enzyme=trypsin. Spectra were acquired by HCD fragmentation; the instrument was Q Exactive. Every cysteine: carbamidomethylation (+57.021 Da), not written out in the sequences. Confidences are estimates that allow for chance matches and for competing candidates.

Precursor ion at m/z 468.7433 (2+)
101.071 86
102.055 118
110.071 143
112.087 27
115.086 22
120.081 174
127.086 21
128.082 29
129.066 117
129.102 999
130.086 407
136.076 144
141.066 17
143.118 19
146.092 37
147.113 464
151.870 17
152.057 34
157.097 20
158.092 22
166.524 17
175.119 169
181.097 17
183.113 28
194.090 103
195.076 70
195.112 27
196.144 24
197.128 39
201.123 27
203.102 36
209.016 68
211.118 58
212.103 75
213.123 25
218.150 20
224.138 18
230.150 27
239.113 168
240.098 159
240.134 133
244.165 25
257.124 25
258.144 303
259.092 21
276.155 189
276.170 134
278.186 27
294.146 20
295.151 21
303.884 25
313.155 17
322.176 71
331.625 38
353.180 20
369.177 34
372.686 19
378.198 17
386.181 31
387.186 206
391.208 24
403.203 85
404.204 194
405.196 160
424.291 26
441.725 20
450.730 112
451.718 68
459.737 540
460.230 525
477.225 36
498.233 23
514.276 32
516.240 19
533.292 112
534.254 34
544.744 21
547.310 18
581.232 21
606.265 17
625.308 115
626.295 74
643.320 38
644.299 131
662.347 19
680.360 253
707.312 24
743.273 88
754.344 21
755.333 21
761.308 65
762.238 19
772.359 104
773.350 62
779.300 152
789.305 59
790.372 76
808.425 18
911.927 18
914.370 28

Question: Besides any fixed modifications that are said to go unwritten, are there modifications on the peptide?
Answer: No.

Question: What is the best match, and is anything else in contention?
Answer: QQFKEEK (confidence 99%)

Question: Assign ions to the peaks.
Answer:
* 101.07 = a(1)
* 102.06 = imm. E
* 120.08 = imm. F
* 129.10 = y(1)-18
* 130.09 = y(1)-17
* 147.11 = y(1)
* 239.11 = b(2)-18
* 240.10 = b(2)-17
* 257.12 = b(2)
* 258.14 = y(2)-18
* 259.09 = int. EE
* 276.16 = y(2)
* 276.17 = int. FK
* 386.18 = b(3)-18
* 387.19 = y(3)-18
* 405.20 = y(3)
* 459.74 = precursor-18(2+)
* 460.23 = precursor-17(2+)
* 514.28 = b(4)-18
* 533.29 = y(4)
* 534.25 = int. FKEE
* 643.32 = b(5)-18
* 644.30 = b(5)-17
* 662.35 = y(5)-18
* 680.36 = y(5)
* 772.36 = b(6)-18
* 773.35 = b(6)-17
* 790.37 = b(6)
* 808.43 = y(6)

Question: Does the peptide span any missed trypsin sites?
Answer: 1 in total, after K4.

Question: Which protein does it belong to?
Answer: Integrin alpha-7 (ITGA7, Q13683), residues 1133 to 1139.